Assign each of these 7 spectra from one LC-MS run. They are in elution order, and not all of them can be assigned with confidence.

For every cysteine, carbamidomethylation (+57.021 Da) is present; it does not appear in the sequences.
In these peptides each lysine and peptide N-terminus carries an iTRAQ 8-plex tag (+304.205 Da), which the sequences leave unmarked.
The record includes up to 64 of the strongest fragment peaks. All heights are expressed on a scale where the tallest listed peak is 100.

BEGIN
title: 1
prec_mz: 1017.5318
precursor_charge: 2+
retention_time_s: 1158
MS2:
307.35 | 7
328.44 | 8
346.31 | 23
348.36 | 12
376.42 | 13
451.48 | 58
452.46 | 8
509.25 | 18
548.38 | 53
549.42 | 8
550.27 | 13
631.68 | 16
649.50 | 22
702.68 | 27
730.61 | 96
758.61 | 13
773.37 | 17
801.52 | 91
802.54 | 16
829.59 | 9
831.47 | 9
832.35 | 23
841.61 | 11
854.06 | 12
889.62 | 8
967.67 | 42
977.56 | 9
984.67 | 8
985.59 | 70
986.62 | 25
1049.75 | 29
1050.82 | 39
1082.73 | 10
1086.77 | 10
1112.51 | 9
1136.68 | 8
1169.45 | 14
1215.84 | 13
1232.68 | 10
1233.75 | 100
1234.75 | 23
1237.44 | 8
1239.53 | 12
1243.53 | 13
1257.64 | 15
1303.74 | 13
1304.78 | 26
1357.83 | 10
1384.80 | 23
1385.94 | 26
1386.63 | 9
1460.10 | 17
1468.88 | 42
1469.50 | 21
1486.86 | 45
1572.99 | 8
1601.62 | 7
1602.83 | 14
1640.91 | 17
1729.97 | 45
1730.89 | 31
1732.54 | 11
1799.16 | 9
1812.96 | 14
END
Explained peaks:
mz,ion
451.48,y1 +K
548.38,y2 +P
649.50,y3 +T
1049.75,y7
1136.68,y8 +S
1233.75,y9 +P
1304.78,y10 +A
376.42,b1 +A
730.61,b5
801.52,b6 +A
985.59,b8 +PS
1082.73,b9 +P
1169.45,b10 +S
1385.94,b12 +SE
1486.86,b13 +T
1215.84,y9-H2O
1640.91,y14-H2O
967.67,b8-H2O
1468.88,b13-H2O
348.36,a1
773.37,a6
1357.83,y11-H2O or a12
452.46,y1+i
549.42,y2+i
802.54,b6+i
986.62,b8+i
1234.75,y9+i
Rank 1: AED(-18.01)GAAPSPSSETPK
Conf.: 50%
Other contenders: AE(-18.01)DGAAPSPSSETPK (35%); another sequence or form (15%)
Same sequence; the site is what is uncertain.
Measured neutral mass: 2033.049 Da

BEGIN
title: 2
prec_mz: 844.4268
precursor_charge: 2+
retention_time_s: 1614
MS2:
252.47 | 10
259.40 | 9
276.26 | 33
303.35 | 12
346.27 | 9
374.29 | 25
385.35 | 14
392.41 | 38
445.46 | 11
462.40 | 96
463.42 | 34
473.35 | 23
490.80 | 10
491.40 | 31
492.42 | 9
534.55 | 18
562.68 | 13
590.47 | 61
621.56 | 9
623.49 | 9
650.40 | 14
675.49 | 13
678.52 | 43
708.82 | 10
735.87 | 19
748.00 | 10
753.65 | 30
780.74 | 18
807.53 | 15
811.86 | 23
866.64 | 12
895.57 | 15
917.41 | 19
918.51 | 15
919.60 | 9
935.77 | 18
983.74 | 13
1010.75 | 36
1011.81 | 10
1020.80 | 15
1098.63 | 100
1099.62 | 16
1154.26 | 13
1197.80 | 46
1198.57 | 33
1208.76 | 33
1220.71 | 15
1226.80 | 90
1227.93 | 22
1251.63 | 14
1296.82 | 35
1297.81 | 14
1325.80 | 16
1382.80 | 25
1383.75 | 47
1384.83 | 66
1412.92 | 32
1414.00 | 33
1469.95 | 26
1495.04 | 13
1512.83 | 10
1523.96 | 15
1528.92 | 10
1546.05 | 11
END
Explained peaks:
mz,ion
276.26,y2 +TR
462.40,y4 +GE
678.52,y6 +TN(+0.98)
807.53,y7 +E
1098.63,y9 +YQ
1197.80,y10 +V
1296.82,y11 +V
392.41,b1 +S
491.40,b2 +V
590.47,b3 +V
753.65,b4 +Y
1010.75,b6 +QE
1226.80,b8 +TN(+0.98)
1412.92,b10 +GE
259.40,y2-NH3
445.46,y4-NH3
1208.76,b8-H2O
562.68,a3
492.42,b2+i
1011.81,b6+i
1099.62,y9+i
1227.93,b8+i
1297.81,y11+i
1414.00,b10+i
Rank 1: SVVYQETN(+0.98)GETR
Conf.: 99%
Mods: deamidation on N8
Calculated mass: 1686.8367 Da
Intensity explained: 55%
Measured neutral mass: 1686.839 Da

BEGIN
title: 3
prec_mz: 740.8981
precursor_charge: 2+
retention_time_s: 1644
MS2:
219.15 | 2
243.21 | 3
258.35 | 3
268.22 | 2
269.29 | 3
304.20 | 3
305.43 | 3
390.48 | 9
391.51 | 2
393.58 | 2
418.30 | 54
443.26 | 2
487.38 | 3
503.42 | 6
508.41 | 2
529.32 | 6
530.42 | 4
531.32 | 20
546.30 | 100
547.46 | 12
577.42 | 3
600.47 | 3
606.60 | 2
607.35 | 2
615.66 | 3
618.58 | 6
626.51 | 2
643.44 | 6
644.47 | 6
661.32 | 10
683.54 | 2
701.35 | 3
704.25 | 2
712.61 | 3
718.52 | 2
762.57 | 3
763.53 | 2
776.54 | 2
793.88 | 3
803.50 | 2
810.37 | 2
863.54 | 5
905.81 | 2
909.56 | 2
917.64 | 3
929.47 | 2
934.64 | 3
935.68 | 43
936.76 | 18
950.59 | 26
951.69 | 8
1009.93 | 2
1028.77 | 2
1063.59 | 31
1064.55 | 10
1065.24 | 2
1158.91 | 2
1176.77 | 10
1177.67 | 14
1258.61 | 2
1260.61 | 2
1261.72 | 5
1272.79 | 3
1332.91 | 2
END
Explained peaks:
mz,ion
304.20,y2 +ER
546.30,y5 +GGQ
661.32,y6 +N(+0.98)
762.57,y7 +T
863.54,y8 +T
950.59,y9 +S
1063.59,y10 +I
418.30,b1 +I
531.32,b2 +I
618.58,b3 +S
935.68,b6 +TTN(+0.98)
1177.67,b9 +GGQ
529.32,y5-NH3
643.44,y6-H2O
600.47,b3-H2O
917.64,b6-H2O
390.48,a1
503.42,a2
547.46,y5+i
936.76,b6+i
951.69,y9+i
1064.55,y10+i
Rank 1: IISTTN(+0.98)GGQER
Conf.: 98%
Mods: deamidation on N6
Calculated mass: 1479.7836 Da
Intensity explained: 78%
Measured neutral mass: 1479.782 Da

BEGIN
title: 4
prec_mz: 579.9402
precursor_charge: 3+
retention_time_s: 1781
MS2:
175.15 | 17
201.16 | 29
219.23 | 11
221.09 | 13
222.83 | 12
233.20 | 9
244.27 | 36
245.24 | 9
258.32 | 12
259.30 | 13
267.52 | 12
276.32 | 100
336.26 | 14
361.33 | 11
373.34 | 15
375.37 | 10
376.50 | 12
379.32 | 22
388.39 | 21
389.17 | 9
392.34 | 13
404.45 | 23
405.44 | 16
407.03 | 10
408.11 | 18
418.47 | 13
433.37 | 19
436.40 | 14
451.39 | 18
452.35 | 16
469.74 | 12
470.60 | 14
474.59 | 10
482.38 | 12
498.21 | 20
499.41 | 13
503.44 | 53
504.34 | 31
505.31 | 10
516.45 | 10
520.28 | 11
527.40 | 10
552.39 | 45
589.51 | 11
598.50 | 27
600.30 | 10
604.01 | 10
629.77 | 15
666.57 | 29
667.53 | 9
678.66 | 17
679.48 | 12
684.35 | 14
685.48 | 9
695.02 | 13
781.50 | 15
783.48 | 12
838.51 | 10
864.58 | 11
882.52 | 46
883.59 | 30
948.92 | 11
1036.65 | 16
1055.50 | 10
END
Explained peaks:
mz,ion
175.15,y1 +R
498.21,y3 +M(+31.99)C
684.35,y5 +SV
404.45,b1 +V
503.44,b2 +V
666.57,b3 +Y
838.51,b5 +GD
470.60,b6^2 +T
1055.50,y9-NH3
667.53,b3+i
Rank 1: VVYGDTDSVM(+31.99)CR
Conf.: 90%
Mods: dioxidation on M10
Calculated mass: 1736.8016 Da
Intensity explained: 18%
Measured neutral mass: 1736.799 Da

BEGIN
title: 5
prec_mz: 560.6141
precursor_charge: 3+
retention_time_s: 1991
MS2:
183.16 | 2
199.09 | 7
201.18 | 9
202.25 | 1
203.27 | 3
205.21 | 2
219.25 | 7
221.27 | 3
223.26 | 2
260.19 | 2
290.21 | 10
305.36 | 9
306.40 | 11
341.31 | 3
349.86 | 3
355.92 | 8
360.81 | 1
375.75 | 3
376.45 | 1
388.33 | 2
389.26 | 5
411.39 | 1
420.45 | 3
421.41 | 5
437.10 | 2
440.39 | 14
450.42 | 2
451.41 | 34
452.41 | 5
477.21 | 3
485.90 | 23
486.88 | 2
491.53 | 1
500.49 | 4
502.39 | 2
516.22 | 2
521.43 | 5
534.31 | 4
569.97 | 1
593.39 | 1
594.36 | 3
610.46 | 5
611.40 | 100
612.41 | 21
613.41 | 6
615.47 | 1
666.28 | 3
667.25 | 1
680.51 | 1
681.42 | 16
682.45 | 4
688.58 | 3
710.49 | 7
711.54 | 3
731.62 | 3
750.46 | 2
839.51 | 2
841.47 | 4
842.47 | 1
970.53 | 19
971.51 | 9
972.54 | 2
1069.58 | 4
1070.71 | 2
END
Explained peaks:
mz,ion
451.41,y1 +K
611.40,y2 +C
306.40,y2^2
710.49,y3 +V
355.92,y3^2
839.51,y4 +E
500.49,y5^2 +C
534.31,b3 +N(+0.98)GG
681.42,b4 +F
341.31,b4^2
841.47,b5 +C
421.41,b5^2
970.53,b6 +E
485.90,b6^2
1069.58,b7 +V
594.36,y2-NH3
452.41,y1+i
612.41,y2+i
682.45,b4+i
711.54,y3+i
842.47,b5+i
971.51,b6+i
1070.71,b7+i
Rank 1: N(+0.98)GGFCEVCK
Conf.: 98%
Mods: deamidation on N1
Calculated mass: 1678.8268 Da
Intensity explained: 67%
Measured neutral mass: 1678.820 Da

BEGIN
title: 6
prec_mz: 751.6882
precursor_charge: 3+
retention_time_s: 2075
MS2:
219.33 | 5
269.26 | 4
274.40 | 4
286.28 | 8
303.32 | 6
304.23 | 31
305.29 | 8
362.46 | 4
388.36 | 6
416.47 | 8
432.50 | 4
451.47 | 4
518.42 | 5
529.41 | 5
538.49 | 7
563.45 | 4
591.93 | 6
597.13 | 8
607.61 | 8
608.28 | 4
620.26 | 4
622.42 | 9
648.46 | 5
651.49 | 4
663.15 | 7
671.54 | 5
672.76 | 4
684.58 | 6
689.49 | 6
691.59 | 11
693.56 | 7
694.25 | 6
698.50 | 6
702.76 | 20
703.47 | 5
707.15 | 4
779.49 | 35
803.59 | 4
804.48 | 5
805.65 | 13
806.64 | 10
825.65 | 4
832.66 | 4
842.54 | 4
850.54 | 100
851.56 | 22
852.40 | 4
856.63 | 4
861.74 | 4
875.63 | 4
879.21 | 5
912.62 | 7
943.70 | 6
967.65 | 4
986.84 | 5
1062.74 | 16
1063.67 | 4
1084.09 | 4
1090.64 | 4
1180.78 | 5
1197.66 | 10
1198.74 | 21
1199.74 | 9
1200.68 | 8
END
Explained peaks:
mz,ion
303.32,y2 +QR
416.47,y3 +L
529.41,y4 +L
689.49,y5 +C
803.59,y6 +N
943.70,y8 +T(-18.01)G
1090.64,y9 +M(+15.99)
702.76,y12^2 +PDT
362.46,b1 +G
563.45,b3 +SN
779.49,b5 +TD
850.54,b6 +A
1062.74,b8 +PD
286.28,y2-NH3
842.54,y7-H2O
851.56,b6+i
1063.67,b8+i
Rank 1: GSNTDAPDTM(+15.99)T(-18.01)GNCLLQR
Conf.: 65%
Other contenders: GSNTDAPDT(-18.01)M(+15.99)TGNCLLQR (10%); another sequence or form (25%)
Same sequence; the site is what is uncertain.
Measured neutral mass: 2252.043 Da

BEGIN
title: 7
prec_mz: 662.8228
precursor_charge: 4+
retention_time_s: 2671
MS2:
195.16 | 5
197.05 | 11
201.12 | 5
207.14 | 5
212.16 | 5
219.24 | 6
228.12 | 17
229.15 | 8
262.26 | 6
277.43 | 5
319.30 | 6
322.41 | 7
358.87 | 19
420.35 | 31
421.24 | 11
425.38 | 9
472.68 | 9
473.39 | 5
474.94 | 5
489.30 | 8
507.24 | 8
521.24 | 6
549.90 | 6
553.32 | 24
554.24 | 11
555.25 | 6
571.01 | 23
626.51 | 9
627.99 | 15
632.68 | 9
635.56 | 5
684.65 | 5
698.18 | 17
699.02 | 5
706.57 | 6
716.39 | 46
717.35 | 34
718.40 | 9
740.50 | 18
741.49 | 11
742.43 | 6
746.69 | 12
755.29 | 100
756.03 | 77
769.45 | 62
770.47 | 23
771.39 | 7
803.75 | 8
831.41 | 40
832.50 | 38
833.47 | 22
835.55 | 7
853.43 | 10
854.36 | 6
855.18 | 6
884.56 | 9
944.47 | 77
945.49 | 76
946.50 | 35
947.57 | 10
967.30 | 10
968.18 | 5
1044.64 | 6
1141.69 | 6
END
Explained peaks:
mz,ion
262.26,y2 +SR
319.30,y3 +G
553.32,y5 +D(-18.01)H
277.43,y5^2
716.39,y6 +Y
358.87,y6^2
831.41,y7 +D
944.47,y8 +L
571.01,y10^2 +PV
627.99,y11^2 +N
684.65,y12^2 +L
420.35,b1 +D
507.24,b2 +S
769.45,b4 +FD
884.56,b5 +D
698.18,b10^2
755.29,b11^2 +N
803.75,b12^2 +P
967.30,b15^2 +VLD
489.30,b2-H2O
421.24,b1+i
554.24,y5+i
770.47,b4+i
Rank 1: DSFDDRGPSLNPVLDYD(-18.01)HGSR
Conf.: 70%
Other contenders: DSFDDRGPSLNPVLDYDHGS(-18.01)R (10%); another sequence or form (20%)
Same sequence; the site is what is uncertain.
Measured neutral mass: 2647.262 Da

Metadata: Sample species: Rattus rattus. Experimental condition: material: INS-1E insulinoma cells; strain: INS-1E. The digest was prepared with trypsin. Instrument: LTQ Orbitrap Velos; fragmentation: CID. Fragment m/z values are accurate only to about 0.5.